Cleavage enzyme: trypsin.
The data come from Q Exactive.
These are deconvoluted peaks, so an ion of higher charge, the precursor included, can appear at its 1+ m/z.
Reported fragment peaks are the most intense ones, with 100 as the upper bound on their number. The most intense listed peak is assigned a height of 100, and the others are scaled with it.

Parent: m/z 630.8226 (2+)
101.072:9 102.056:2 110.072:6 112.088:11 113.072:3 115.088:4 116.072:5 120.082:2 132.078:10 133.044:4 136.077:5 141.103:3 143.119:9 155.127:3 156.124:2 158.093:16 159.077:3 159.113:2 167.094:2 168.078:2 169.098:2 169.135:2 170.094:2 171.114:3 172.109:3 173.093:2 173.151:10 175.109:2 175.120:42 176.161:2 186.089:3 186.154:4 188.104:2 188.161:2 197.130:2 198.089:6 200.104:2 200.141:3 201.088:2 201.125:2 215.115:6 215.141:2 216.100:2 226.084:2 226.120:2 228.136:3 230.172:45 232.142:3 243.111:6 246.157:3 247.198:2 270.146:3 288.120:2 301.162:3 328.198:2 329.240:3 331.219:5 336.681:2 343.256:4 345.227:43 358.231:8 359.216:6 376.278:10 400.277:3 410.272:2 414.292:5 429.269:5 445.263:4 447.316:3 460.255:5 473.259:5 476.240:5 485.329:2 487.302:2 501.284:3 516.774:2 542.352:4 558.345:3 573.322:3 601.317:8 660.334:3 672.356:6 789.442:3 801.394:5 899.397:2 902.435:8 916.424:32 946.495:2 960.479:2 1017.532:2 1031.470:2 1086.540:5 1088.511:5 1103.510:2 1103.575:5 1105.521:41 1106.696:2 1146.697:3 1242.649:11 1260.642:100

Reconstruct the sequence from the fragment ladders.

Charge 2+ and m/z 630.8226 put the neutral mass of the precursor at 1259.631 Da.

y fragments, read from the C-terminus, starting with one water and one proton (19.018):
y1 175.120: +156.102 = R
y2 232.142: +57.022 = G
y3 345.227: +113.085 = L/I
y4 460.255: +115.028 = D
y6 660.334: +200.079 = tentatively A + E, order unknown
y8 902.435: +242.101 = tentatively N + Q, order unknown
Spacing between the final y ion and MH+: 358.20 = E with the terminal +229.16

b series, N-terminal residue first, counted from a proton (1.007):
b1 359.216: +358.209 = E with the terminal +229.16
b2 473.259: +114.043 = N
b3 601.317: +128.058 = Q
b4 672.356: +71.039 = A
b5 801.394: +129.038 = E
b6 916.424: +115.030 = D
b8 1086.540: +170.116 = tentatively A + V, or G + L/I, order unknown
From the end of the b ladder to the whole peptide (MH+, less water): 156.09 = R

The matched sequence, [+229.1629]-ENQAEDLGR, has a theoretical mass of 1259.631 Da. The steps do not tell L from I, so the letters chosen there are not shown by the ladders.

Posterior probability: 0.99
Explained peaks: 175.12 -> y1 +R | 232.14 -> y2 +G | 345.23 -> y3 +L | 460.26 -> y4 +D | 660.33 -> y6 +AE | 902.44 -> y8 +NQ | 359.22 -> b1 +[+229.1629]-E | 473.26 -> b2 +N | 601.32 -> b3 +Q | 672.36 -> b4 +A | 801.39 -> b5 +E | 916.42 -> b6 +D | 1086.54 -> b8 +LG | 158.09 -> y1-17 | 215.12 -> y2-17 | 328.20 -> y3-17 | 899.40 -> b6-17 | 331.22 -> a1 | 445.26 -> a2 | 573.32 -> a3 | 1260.64 -> prec | 101.07 -> Imm-Q | 102.06 -> Imm-E | 112.09 -> Imm-R-17 | 230.17 -> whole tag